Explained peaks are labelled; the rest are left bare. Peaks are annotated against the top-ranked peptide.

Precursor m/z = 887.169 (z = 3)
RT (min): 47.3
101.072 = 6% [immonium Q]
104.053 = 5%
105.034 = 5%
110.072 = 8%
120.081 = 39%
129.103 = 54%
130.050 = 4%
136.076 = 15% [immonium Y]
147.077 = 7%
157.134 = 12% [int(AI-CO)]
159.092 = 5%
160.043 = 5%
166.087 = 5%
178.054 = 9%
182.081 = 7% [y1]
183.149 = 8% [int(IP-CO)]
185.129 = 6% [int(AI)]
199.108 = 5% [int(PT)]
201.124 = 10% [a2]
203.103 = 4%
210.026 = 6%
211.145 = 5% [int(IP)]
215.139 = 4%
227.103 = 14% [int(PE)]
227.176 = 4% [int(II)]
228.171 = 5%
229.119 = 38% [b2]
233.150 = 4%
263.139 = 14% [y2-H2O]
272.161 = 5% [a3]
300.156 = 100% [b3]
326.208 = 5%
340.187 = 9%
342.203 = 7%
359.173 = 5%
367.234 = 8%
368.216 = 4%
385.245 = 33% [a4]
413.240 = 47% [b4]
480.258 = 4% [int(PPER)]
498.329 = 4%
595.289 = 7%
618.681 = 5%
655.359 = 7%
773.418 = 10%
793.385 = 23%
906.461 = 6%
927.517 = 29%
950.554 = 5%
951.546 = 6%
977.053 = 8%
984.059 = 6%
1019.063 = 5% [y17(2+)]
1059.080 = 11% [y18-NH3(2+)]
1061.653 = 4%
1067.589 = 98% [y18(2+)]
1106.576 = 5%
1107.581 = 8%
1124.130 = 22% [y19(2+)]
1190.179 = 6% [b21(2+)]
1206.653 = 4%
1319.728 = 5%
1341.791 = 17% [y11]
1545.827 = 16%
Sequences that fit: {"LDAIIPPERPTDKPLRLPLQDVY": "90%"}
Chemical formula: C122H199N31O35
Calculated monoisotopic mass: 2658.4745 Da
Share of listed intensity explained: 58%
Cleavages seen: 8 of 22
Precursor neutral mass: 2658.485 Da
Cleavage: one end was not made by the enzyme
Order not fixed by the main ion series: L1-D2, P7-D12, K13-D21

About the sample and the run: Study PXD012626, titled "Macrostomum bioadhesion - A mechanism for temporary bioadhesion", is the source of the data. The sample was obtained from Macrostomum lignano. Proteins were digested with Lys-N. Fragmentation was carried out by HCD, with Q Exactive as the instrument.